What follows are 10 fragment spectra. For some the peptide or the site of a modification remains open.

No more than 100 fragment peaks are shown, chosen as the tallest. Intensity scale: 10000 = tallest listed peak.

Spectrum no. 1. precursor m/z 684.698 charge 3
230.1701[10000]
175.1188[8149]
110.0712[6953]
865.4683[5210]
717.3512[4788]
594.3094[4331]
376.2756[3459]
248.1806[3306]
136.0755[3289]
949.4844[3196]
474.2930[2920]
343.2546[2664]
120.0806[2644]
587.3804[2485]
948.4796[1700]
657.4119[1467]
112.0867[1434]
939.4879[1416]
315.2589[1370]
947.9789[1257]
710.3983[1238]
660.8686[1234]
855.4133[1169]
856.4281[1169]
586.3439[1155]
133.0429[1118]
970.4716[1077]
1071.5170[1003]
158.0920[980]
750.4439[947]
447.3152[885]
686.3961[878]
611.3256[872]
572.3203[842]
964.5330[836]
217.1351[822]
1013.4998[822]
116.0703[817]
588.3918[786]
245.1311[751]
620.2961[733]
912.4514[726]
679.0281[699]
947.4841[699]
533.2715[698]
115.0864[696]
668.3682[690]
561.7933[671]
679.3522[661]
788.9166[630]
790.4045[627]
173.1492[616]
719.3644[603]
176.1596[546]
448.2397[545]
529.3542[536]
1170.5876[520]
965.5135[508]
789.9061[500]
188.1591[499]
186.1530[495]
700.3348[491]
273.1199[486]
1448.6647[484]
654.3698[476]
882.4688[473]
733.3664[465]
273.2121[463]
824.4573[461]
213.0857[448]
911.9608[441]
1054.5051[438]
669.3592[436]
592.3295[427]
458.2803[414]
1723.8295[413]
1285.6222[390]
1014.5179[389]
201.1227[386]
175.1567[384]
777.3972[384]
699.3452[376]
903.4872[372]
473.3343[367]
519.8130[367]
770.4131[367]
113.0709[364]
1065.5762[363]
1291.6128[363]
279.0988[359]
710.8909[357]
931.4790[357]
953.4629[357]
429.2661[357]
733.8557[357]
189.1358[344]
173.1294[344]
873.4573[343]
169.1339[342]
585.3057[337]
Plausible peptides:
1. [+229.1629]-LMIYEVSNRPSGVSN[+0.9840]R, firm
Marked peaks: 175.1188 y1; 533.2715 y5; 620.2961 y6; 717.3512 y7; 873.4573 y8; 733.3664 y13++; 789.9061 y14++; 855.4133 y15++; 343.2546 b1; 474.2930 b2; 587.3804 b3; 750.4439 b4; 1065.5762 b7; 668.3682 b9++; 788.9166 b12++; 939.4879 b15++; 158.0920 y1-NH3; 273.1199 y2-NH3; 699.3452 y7-H2O; 700.3348 y7-NH3; 856.4281 y8-NH3; 970.4716 y9-NH3; 1285.6222 y12-NH3; 1448.6647 y13-NH3; 315.2589 a1; 679.0281 precursor-NH3+++; 112.0867 R-NH3 immonium; 136.0755 Y immonium; 230.1701 whole tag; 790.4045 y14++ iso1

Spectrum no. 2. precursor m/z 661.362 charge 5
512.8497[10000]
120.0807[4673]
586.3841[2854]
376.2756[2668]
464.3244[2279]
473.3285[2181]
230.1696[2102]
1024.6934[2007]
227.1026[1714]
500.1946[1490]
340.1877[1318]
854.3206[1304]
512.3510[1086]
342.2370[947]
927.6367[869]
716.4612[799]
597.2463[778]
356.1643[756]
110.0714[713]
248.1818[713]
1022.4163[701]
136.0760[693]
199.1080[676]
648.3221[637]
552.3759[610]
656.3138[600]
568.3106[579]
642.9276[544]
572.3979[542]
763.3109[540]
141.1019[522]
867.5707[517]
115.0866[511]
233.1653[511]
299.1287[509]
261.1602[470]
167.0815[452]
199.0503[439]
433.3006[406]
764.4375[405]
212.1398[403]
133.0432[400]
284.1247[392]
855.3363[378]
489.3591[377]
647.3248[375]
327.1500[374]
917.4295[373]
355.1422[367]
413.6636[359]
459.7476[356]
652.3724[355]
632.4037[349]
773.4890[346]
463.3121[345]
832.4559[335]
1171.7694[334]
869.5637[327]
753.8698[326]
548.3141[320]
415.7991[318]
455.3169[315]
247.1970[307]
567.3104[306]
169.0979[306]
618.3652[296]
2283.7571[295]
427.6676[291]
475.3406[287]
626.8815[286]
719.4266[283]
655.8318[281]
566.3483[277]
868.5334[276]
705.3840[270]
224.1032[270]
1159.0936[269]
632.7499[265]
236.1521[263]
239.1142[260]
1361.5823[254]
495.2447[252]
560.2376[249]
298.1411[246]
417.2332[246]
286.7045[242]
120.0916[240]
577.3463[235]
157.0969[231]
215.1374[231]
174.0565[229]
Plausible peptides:
1. THTC[+57.0215]PPC[+57.0215]PAPELLGGPSVFLFPPK[+229.1629]PK[+229.1629], firm
Marked peaks: 376.2756 y1; 473.3285 y2; 415.7991 y3++; 927.6367 y4; 464.3244 y4++; 1024.6934 y5; 512.8497 y5++; 342.2370 y5+++; 1171.7694 y6; 586.3841 y6++; 642.9276 y7++; 716.4612 y8++; 239.1142 b2; 500.1946 b4; 597.2463 b5; 299.1287 b5++; 854.3206 b7; 427.6676 b7++; 1022.4163 b9; 560.2376 b10++; 1361.5823 b12; 455.3169 y2-H2O; 141.1019 int(PA-CO); 169.0979 int(PA); 199.1080 int(PE-CO); 227.1026 int(PE); 233.1653 int(FL-CO); 261.1602 int(FL); 298.1411 int(APE); 340.1877 int(PEL); 355.1422 int(C[+57.0215]PP); 567.3104 int(PELLGG); 110.0714 H immonium; 120.0807 F immonium; 133.0432 C(cam) immonium; 230.1696 whole tag

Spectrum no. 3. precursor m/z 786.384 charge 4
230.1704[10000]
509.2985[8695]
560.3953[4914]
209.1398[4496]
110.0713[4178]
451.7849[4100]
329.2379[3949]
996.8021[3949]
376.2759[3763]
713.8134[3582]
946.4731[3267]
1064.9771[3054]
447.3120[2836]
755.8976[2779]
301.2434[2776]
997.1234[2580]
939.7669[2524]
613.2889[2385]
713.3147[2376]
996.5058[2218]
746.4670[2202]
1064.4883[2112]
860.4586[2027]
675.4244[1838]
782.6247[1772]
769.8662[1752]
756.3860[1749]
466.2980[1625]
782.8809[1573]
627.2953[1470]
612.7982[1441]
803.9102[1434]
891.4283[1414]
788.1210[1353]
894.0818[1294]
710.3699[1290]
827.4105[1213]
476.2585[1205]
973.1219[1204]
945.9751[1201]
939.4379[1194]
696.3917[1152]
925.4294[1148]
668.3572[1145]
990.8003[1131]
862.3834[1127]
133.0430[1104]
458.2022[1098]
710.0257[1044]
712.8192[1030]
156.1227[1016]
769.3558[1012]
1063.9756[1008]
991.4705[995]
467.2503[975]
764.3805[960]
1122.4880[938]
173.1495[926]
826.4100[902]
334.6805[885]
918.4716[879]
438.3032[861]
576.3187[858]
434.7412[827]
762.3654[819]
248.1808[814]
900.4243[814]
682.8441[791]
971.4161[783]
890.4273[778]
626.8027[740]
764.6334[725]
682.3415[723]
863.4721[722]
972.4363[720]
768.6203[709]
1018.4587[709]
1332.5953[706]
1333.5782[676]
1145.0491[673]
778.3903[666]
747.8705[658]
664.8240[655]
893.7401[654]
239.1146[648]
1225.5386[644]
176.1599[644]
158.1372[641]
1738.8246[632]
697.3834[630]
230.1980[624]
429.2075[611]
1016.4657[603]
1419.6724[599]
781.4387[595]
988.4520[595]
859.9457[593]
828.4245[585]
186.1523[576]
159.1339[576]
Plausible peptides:
1. [+229.1629]-VHK[+72.0211]EC[+57.0215]C[+57.0215]HGDLLEC[+57.0215]ADDRADLAK[+229.1629], fair
Marked peaks: 376.2759 y1; 447.3120 y2; 560.3953 y3; 675.4244 y4; 746.4670 y5; 451.7849 y6++; 509.2985 y7++; 682.3415 y10++; 859.9457 y13++; 945.9751 y15++; 329.2379 b1; 466.2980 b2; 626.8027 b7++; 712.8192 b9++; 769.3558 b10++; 890.4273 b12++; 1225.5386 b18-H2O++; 301.2434 a1; 438.3032 a2; 458.2022 int(ADDR); 110.0713 H immonium; 133.0430 C(cam) immonium; 230.1704 whole tag; 682.8441 y10++ iso1

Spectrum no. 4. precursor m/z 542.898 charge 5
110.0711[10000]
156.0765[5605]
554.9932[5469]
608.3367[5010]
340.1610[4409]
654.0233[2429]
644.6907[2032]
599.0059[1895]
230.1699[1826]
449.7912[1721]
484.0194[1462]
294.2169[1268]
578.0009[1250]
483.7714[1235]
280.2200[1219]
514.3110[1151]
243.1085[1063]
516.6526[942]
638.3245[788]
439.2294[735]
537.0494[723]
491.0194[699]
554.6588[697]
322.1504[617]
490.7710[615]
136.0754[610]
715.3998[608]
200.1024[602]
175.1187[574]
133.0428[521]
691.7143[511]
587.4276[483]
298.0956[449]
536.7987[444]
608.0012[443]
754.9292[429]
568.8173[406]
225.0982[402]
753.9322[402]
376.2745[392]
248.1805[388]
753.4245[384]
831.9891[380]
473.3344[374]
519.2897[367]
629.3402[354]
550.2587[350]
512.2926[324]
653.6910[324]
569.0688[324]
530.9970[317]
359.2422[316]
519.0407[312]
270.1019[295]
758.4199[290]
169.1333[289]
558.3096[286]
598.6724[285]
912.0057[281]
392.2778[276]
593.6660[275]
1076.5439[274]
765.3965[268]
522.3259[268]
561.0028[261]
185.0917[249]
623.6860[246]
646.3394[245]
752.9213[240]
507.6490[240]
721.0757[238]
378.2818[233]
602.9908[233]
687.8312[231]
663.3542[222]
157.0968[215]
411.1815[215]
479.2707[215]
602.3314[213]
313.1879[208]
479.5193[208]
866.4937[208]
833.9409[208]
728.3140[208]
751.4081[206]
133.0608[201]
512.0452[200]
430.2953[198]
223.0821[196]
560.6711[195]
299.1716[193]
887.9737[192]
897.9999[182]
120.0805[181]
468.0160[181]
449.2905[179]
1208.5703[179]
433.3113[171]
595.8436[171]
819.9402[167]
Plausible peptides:
1. [+229.1629]-K[+229.1629]PVDEYK[+229.1629]DC[+57.0215]HLAQVPSH, firm
Marked peaks: 156.0765 y1; 243.1085 y2; 340.1610 y3; 439.2294 y4; 638.3245 y6; 751.4081 y7; 587.4276 b1; 294.2169 b1++; 392.2778 b3++; 449.7912 b4++; 514.3110 b5++; 595.8436 b6++; 516.6526 b7+++; 831.9891 b8++; 554.9932 b8+++; 912.0057 b9++; 608.3367 b9+++; 654.0233 b10+++; 691.7143 b11+++; 715.3998 b12+++; 225.0982 y2-H2O; 322.1504 y3-H2O; 550.2587 y5-NH3; 157.0968 int(PS-CO); 185.0917 int(PS); 200.1024 int(AQ); 270.1019 int(C[+57.0215]H-CO); 298.0956 int(C[+57.0215]H); 299.1716 int(AQV); 313.1879 int(LAQ); 411.1815 int(C[+57.0215]HL); 765.3965 int(DEYK[+229.1629]); 110.0711 H immonium; 133.0428 C(cam) immonium; 136.0754 Y immonium; 230.1699 whole tag

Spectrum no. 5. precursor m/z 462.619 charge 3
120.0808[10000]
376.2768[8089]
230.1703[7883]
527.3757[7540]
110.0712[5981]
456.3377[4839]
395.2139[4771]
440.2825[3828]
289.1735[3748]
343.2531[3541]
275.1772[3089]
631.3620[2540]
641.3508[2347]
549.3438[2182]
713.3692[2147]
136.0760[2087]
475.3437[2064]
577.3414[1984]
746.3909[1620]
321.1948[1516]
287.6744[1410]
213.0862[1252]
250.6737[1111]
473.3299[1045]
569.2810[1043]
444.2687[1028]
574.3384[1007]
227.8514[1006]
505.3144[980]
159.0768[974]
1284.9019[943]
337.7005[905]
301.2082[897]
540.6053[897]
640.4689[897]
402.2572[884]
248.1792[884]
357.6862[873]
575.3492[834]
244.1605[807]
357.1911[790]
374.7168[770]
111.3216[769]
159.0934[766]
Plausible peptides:
1. [+229.1629]-IIALDGDT[-18.0106]K[+229.1629], tentative
2. [+229.1629]-IIALDGD[-18.0106]TK[+229.1629], speculative
The site of the modification is ambiguous.
Marked peaks for the first candidate: 376.2768 y1; 574.3384 y3; 287.6744 y3++; 631.3620 y4; 746.3909 y5; 343.2531 b1; 456.3377 b2; 527.3757 b3; 640.4689 b4; 230.1703 whole tag

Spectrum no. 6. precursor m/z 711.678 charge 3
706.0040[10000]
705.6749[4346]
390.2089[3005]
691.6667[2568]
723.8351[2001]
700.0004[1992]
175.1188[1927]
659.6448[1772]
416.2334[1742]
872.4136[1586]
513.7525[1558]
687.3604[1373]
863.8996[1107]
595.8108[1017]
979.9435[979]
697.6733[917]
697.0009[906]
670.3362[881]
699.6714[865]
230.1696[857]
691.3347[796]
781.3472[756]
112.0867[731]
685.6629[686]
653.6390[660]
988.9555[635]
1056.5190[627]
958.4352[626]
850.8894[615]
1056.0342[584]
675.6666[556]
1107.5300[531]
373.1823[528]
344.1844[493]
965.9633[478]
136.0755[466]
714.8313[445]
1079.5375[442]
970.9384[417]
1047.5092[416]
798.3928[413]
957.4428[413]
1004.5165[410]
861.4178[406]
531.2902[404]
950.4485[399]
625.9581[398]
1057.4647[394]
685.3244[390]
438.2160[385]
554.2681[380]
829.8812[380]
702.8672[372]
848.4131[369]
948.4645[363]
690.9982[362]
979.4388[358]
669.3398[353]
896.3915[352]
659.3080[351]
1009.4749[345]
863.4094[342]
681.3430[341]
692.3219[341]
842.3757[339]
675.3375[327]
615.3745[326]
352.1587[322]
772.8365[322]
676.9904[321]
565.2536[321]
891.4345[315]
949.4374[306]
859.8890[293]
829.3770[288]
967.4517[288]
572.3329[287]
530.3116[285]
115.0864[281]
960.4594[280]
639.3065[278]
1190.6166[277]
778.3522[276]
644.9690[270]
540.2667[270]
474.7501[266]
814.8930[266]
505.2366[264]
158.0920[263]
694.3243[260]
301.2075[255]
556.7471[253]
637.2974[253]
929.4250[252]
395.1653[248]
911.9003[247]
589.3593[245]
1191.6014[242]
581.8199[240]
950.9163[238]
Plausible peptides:
1. [+229.1629]-ADRDQYELLC[+57.0215]LDNTR and a sodium ion in place of a proton (+21.982 Da), position not fixed by the fragments, good
Marked peaks: 175.1188 y1; 390.2089 y3; 505.2366 y4; 778.3522 y6; 891.4345 y7; 1004.5165 y8; 723.8351 y11++; 781.3472 y12++; 301.2075 b1; 416.2334 b2; 572.3329 b3; 687.3604 b4; 344.1844 b4++; 565.2536 b7++; 814.8930 b11++; 872.4136 b12++; 929.4250 b13++; 979.9435 b14++; 158.0920 y1-NH3; 373.1823 y3-NH3; 714.8313 y11-H2O++; 772.8365 y12-NH3++; 850.8894 y13-NH3++; 670.3362 b4-NH3; 798.3928 b5-NH3; 960.4594 b6-H2O; 556.7471 b7-NH3++; 863.4094 b12-H2O++; 863.8996 b12-NH3++; 970.9384 b14-H2O++; 705.6749 precursor-H2O+++; 706.0040 precursor-NH3+++; 112.0867 R-NH3 immonium; 136.0755 Y immonium; 230.1696 whole tag

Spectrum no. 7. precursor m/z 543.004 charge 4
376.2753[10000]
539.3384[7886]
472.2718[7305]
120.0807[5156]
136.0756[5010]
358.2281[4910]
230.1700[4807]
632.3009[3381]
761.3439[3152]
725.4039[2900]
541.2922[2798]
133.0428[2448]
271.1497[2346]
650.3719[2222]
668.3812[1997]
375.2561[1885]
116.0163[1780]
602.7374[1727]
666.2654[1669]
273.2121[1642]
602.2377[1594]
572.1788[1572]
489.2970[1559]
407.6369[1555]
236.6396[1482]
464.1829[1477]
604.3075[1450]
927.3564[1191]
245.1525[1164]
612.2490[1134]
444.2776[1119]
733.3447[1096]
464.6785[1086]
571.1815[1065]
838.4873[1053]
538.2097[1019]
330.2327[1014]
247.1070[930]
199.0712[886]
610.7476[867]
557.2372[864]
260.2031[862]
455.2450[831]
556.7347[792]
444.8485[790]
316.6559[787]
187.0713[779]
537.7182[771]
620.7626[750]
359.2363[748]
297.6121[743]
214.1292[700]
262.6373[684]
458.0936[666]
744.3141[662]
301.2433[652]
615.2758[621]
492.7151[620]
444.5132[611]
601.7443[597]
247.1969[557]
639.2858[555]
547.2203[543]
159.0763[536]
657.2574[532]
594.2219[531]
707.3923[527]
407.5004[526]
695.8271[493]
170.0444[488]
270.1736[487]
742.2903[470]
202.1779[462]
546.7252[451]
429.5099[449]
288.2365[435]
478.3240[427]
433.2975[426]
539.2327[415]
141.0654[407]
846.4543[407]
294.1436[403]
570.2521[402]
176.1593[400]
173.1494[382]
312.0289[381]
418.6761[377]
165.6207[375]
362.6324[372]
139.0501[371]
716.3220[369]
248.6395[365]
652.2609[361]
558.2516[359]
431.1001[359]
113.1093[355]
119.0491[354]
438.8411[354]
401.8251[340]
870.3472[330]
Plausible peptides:
1. [+229.1629]-QNC[+57.0215]ELFEQLGEYK[+229.1629] with an iron(III) ion in place of three protons (+52.911 Da); the site is not settled, good
Marked peaks: 376.2753 y1; 539.3384 y2; 270.1736 y2++; 668.3812 y3; 725.4039 y4; 838.4873 y5; 358.2281 b1; 472.2718 b2; 632.3009 b3; 650.3719 y3-H2O; 707.3923 y4-H2O; 455.2450 b2-NH3; 615.2758 b3-NH3; 330.2327 a1; 444.2776 a2; 604.3075 a3; 159.0763 int(GE-CO); 187.0713 int(GE); 120.0807 F immonium; 133.0428 C(cam) immonium; 136.0756 Y immonium; 230.1700 whole tag

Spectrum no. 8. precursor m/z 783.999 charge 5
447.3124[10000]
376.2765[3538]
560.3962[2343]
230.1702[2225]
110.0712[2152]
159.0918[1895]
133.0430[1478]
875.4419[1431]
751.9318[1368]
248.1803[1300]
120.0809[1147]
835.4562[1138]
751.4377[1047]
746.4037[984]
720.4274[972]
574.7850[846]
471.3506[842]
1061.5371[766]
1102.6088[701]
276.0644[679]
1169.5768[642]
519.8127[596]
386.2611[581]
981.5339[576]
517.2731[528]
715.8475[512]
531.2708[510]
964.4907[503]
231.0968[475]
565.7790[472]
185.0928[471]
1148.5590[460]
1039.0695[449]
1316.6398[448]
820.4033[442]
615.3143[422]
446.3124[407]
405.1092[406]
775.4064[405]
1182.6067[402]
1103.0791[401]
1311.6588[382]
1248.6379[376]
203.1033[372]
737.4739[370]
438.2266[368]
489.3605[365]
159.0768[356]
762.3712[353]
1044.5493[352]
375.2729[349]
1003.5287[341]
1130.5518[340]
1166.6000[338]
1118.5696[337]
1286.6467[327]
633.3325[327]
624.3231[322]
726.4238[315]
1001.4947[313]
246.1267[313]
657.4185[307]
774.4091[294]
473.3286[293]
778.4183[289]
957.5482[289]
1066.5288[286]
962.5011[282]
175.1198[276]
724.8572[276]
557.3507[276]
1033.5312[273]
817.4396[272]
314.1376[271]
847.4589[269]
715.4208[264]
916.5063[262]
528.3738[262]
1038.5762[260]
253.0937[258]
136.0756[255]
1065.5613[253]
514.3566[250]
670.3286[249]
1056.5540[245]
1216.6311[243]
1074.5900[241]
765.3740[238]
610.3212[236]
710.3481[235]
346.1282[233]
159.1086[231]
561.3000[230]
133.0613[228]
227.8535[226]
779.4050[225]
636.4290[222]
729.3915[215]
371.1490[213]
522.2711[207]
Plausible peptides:
1. LK[+229.1629]C[+57.0215]DEWSVNSVGK[+229.1629]IEC[+57.0215]VSAETTEDC[+57.0215]IAK[+229.1629], firm
Marked peaks: 376.2765 y1; 447.3124 y2; 560.3962 y3; 720.4274 y4; 835.4562 y5; 964.4907 y6; 1065.5613 y7; 1166.6000 y8; 471.3506 b2; 746.4037 b4; 875.4419 b5; 438.2266 b5++; 1061.5371 b6; 531.2708 b6++; 1148.5590 b7; 574.7850 b7++; 624.3231 b8++; 724.8572 b10++; 981.5339 b13++; 1102.6088 b15++; 1182.6067 b16++; 817.4396 y5-H2O; 729.3915 b4-NH3; 522.2711 b6-H2O++; 1130.5518 b7-H2O; 565.7790 b7-H2O++; 615.3143 b8-H2O++; 715.8475 b10-H2O++; 765.3740 b11-H2O++; 847.4589 a5; 1033.5312 a6; 159.0768 int(SA); 185.0928 int(TT-H2O); 203.1033 int(TT); 231.0968 int(ET); 276.0644 int(C[+57.0215]D); 346.1282 int(TED); 405.1092 int(C[+57.0215]DE); 514.3566 int(VGK[+229.1629]); 528.3738 int(GK[+229.1629]I); 657.4185 int(GK[+229.1629]IE); 762.3712 int(K[+229.1629]C[+57.0215]DE); 133.0430 C(cam) immonium; 159.0918 W immonium; 230.1702 whole tag

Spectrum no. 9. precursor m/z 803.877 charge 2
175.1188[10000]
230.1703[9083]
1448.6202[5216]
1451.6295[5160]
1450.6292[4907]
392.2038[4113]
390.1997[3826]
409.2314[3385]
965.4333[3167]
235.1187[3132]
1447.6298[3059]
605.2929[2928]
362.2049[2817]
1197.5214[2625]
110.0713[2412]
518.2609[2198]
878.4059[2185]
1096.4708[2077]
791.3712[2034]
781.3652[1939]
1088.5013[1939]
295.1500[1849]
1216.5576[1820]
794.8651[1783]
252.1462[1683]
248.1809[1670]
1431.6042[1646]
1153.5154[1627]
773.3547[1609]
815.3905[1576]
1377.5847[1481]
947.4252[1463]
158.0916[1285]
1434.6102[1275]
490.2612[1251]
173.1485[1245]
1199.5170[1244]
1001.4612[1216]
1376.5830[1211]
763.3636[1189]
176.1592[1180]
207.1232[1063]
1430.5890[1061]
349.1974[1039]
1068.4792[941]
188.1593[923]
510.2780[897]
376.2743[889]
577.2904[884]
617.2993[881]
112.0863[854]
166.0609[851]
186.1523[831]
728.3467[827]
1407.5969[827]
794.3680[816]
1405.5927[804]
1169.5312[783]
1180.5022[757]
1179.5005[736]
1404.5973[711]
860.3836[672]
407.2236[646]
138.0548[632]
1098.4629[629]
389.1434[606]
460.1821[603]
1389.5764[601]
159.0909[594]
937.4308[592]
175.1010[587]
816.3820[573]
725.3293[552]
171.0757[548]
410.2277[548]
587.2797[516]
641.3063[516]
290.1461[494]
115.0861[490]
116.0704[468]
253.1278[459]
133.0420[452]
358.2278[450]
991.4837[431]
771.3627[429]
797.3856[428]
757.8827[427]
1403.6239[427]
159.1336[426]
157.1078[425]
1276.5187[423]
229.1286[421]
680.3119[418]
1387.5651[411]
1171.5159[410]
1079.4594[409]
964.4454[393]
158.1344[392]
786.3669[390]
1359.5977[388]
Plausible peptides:
1. [+229.1629]-C[+57.0215]QSWSSMTPHR via the M+1 peak, firm
Marked peaks: 175.1188 y1; 409.2314 y3; 510.2780 y4; 641.3063 y5; 728.3467 y6; 815.3905 y7; 1001.4612 y8; 1088.5013 y9; 1216.5576 y10; 390.1997 b1; 518.2609 b2; 605.2929 b3; 791.3712 b4; 878.4059 b5; 965.4333 b6; 1096.4708 b7; 1197.5214 b8; 157.1078 y1-H2O; 158.0916 y1-NH3; 295.1500 y2-NH3; 392.2038 y3-NH3; 797.3856 y7-H2O; 1199.5170 y10-NH3; 587.2797 b3-H2O; 773.3547 b4-H2O; 860.3836 b5-H2O; 947.4252 b6-H2O; 1079.4594 b7-NH3; 1179.5005 b8-H2O; 1180.5022 b8-NH3; 362.2049 a1; 490.2612 a2; 577.2904 a3; 1068.4792 a7; 1169.5312 a8; 794.3680 precursor-H2O++; 794.8651 precursor-NH3++; 207.1232 int(PH-CO); 235.1187 int(PH); 110.0713 H immonium; 112.0863 R-NH3 immonium; 133.0420 C(cam) immonium; 159.0909 W immonium; 230.1703 whole tag

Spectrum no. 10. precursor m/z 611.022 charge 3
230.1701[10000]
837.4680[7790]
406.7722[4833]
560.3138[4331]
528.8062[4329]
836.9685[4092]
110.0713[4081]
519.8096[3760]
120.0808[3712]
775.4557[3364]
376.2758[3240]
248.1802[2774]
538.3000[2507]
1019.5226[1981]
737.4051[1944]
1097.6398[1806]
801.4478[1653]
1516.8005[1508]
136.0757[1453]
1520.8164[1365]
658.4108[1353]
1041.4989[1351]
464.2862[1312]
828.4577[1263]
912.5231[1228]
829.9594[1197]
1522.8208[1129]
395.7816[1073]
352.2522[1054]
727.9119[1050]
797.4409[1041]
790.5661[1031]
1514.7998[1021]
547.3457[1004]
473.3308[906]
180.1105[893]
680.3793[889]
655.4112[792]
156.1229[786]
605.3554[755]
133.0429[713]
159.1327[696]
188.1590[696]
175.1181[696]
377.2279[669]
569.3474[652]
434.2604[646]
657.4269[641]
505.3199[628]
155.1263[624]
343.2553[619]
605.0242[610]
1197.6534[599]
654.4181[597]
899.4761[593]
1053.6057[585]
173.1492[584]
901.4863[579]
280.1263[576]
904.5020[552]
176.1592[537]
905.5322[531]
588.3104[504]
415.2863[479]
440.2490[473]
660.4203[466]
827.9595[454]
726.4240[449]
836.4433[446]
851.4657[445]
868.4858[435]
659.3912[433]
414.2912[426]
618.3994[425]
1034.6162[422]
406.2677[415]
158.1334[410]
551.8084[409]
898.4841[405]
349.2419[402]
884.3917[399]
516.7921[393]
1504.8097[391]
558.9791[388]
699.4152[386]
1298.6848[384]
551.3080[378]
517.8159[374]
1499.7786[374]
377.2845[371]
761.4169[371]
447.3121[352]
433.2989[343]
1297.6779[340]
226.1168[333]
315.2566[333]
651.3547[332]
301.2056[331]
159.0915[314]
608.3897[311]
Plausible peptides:
1. [+229.1629]-FGLLDEDGK[+229.1629]K[+229.1629] and a sodium ion in place of a proton (+21.982 Da), position not fixed by the fragments, good
Marked peaks: 376.2758 y1; 790.5661 y3; 395.7816 y3++; 464.2862 y4++; 528.8062 y5++; 699.4152 y8++; 727.9119 y9++; 434.2604 b2; 547.3457 b3; 660.4203 b4; 775.4557 b5; 904.5020 b6; 1041.4989 b7; 519.8096 y5-H2O++; 349.2419 a1; 406.2677 a2; 605.0242 precursor-H2O+++; 605.3554 precursor-NH3+++; 120.0808 F immonium; 230.1701 whole tag

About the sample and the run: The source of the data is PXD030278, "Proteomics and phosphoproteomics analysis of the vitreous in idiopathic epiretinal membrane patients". The specimen is from Homo sapiens. Recorded for this sample: material: vitreous humor. The protein sample was treated with trypsin for digestion. Measured on Orbitrap Exploris 480 (HCD).